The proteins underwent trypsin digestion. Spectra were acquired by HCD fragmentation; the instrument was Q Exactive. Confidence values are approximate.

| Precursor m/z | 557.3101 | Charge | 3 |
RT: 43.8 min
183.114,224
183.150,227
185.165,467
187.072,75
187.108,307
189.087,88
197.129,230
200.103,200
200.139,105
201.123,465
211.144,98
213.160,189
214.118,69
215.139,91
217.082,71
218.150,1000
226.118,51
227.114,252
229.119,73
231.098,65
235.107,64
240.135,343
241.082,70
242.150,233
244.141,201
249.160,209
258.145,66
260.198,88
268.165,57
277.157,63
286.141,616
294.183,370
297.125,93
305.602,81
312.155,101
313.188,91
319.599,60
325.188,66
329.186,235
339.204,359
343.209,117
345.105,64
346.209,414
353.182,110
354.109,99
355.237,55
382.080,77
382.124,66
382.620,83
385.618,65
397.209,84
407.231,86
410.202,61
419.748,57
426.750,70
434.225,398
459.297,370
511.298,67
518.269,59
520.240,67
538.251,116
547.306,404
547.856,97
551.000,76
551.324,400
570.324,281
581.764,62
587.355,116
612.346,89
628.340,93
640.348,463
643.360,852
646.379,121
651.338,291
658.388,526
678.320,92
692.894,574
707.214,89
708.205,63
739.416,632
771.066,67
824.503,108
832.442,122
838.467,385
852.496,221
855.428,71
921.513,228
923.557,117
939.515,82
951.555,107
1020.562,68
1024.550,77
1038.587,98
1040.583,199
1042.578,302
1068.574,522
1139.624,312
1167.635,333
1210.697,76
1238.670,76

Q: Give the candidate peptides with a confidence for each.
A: GDLVSRPIGEVLSEAK (confidence 99%)

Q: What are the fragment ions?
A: {"218.150": "y(2)", "643.360": "y(12)++", "286.141": "b(3)", "692.894": "y(13)++", "201.123": "y(2)-NH3", "547.306": "y(5)", "434.225": "y(4)", "1042.578": "y(10)", "329.186": "y(3)-H2O", "832.442": "y(8)", "646.379": "y(6)", "343.209": "int(VSR)", "200.139": "y(2)-H2O", "628.340": "b(6)", "397.209": "int(PIGE)", "1024.550": "b(10)", "258.145": "a(3)", "268.165": "int(PIG)", "419.748": "b(8)++"}

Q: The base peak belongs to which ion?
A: mz=218.150; ion=y(2); description=the last 2 residues (AK), charge 1+

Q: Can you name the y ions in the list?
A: y2, y4, y5, y6, y8, y10, y12 and y13.

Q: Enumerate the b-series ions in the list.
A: b3, b6, b8 and b10.

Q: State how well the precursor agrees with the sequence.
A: The calculated m/z is 557.3088, so the error is +2.3 ppm.